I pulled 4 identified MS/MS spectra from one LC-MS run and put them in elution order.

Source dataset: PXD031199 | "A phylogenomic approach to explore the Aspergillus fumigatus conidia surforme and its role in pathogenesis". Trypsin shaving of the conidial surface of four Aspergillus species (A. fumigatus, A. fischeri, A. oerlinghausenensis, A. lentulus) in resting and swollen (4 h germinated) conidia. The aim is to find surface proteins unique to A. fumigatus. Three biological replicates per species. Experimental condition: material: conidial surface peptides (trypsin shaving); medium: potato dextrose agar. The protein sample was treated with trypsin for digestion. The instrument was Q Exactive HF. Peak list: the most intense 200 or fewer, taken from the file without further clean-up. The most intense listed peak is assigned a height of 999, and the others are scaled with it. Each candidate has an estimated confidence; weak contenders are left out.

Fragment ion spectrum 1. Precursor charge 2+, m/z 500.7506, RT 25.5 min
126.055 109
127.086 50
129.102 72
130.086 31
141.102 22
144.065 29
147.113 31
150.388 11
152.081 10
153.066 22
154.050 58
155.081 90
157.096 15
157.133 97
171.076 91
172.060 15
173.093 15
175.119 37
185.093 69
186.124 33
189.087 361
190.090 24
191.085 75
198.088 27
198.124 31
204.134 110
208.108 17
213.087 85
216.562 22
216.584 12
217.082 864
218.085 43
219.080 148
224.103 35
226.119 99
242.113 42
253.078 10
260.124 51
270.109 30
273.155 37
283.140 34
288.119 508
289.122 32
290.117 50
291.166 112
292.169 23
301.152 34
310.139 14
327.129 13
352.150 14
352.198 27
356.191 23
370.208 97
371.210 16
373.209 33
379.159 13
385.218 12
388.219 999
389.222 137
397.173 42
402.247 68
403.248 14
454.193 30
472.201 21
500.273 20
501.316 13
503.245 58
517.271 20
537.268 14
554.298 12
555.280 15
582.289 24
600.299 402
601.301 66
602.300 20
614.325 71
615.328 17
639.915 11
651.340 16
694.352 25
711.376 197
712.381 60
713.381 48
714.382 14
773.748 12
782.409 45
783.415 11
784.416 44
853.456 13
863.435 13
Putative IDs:
1) SEAIPDPSGK [very high]
Elemental formula: C42H69N11O17; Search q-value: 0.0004; Measured neutral mass: 999.487 Da
Peak labels:
mz,ion
388.22,y4
217.08,b2
288.12,b3
600.30,y6
189.09,a2
389.22,y4+i
291.17,y3
204.13,y2
370.21,y4-H2O
213.09,internal PD
129.10,y1-H2O
185.09,internal PS
601.30,y6+i
503.25,y5
260.12,a3
784.42,y8
218.09,b2+i
397.17,internal PDPS
242.11,internal PSG
273.16,y3-H2O
224.10,internal PSG-H2O
186.12,y2-H2O
289.12,b3+i
130.09,y1-NH3
147.11,y1
270.11,b3-H2O
454.19,internal PDPSG
190.09,a2+i
582.29,y6-H2O
292.17,y3+i
602.30,y6+2i
371.21,y4-H2O+i
157.10,internal PS-CO
310.14,internal PDP

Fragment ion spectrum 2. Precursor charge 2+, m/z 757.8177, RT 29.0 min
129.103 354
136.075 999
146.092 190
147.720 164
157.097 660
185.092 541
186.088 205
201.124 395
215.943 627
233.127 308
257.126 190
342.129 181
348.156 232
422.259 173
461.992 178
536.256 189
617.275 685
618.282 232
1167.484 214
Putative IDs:
1) SPYSYDANPDEEK [high]
Elemental formula: C65H91N15O27; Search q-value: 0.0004; Measured neutral mass: 1513.621 Da
Peak labels:
mz,ion
136.08,Imm-Y
617.28,y5
157.10,a2
185.09,b2
129.10,y1-H2O
618.28,y5+i
348.16,b3
1167.48,y10
186.09,internal AN
342.13,internal PDE

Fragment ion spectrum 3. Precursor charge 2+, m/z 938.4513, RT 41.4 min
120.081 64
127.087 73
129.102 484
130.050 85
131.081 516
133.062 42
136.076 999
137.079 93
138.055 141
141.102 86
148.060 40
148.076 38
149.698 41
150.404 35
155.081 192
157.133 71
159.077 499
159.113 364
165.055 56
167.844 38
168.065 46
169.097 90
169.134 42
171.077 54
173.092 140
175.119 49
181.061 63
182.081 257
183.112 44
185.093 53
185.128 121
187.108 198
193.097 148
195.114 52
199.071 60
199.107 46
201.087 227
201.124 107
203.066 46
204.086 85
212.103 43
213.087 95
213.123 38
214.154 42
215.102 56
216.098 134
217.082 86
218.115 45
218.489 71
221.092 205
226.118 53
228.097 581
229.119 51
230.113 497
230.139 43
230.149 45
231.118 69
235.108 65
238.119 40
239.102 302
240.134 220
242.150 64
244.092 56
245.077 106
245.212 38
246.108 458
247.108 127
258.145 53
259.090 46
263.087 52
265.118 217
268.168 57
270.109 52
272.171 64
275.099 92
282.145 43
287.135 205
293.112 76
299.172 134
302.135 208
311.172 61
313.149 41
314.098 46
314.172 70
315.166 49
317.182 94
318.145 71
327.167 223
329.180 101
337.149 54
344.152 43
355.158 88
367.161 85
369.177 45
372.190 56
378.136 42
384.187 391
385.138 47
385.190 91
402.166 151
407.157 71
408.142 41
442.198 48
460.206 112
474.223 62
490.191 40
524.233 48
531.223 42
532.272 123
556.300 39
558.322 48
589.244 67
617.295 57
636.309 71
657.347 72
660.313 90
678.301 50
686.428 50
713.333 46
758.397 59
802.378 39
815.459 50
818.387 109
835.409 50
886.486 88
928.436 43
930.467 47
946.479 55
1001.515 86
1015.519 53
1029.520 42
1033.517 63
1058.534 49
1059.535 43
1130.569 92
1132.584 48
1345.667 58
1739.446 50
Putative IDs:
1) SASVDEKTKSQLAEYGY [very high]
Elemental formula: C81H126N20O31; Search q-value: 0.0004; Measured neutral mass: 1874.888 Da
Peak labels:
mz,ion
136.08,Imm-Y
228.10,b3-H2O
131.08,a2
159.08,b2
246.11,b3
239.10,y2
182.08,y1
327.17,b4-H2O
240.13,internal ASV-H2O
302.14,internal SVD
221.09,y2-H2O
402.17,y3
299.17,internal TKS-H2O
460.21,b5
818.39,b8
329.18,internal SQL
317.18,internal TKS
137.08,Imm-Y+i
314.17,internal LAE
589.24,b6
1033.52,b10
311.17,internal SQL-H2O
946.48,b9
258.15,internal ASV
442.20,b5-H2O
218.12,a3

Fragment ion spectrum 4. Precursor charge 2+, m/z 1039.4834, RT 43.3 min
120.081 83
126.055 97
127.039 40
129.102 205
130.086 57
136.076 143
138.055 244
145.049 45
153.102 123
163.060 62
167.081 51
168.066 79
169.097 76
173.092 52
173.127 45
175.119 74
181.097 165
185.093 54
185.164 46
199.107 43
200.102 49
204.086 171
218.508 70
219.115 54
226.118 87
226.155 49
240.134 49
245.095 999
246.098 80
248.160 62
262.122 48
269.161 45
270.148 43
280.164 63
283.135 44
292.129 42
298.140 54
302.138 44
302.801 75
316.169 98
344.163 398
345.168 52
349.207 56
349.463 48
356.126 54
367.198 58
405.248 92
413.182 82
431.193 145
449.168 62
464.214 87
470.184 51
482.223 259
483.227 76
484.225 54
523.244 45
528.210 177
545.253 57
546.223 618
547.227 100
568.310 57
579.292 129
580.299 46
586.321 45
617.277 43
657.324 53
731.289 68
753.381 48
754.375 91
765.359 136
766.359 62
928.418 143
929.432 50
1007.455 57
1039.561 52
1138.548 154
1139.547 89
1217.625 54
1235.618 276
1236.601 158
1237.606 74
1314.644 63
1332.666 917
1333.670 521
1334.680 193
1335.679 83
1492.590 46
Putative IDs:
1) AEPM(+15.99)VSDPPPIYGETETTK [very high]
Elemental formula: C90H140N20O34S; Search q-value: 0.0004; Measured neutral mass: 2076.952 Da
Peak labels:
mz,ion
1332.67,y12
546.22,internal PM(+15.99)VSD
1333.67,y12+i
344.16,internal PM(+15.99)V
1235.62,y11
129.10,y1-H2O
1334.68,y12+2i
1138.55,y10
431.19,internal PM(+15.99)VS
136.08,Imm-Y
928.42,y8
765.36,y7
579.29,y5
547.23,internal PM(+15.99)VSD+i
405.25,internal PPPI
1139.55,y10+i
1335.68,y12+3i
1314.64,y12-H2O
766.36,y7+i
248.16,y2
449.17,internal M(+15.99)VSD
130.09,y1-NH3
568.31,internal PPPIY
349.21,y3
298.14,b3
1217.63,y11-H2O
657.32,internal PPIYGE
173.09,a2
345.17,internal PM(+15.99)V+i
580.30,y5+i
270.15,a3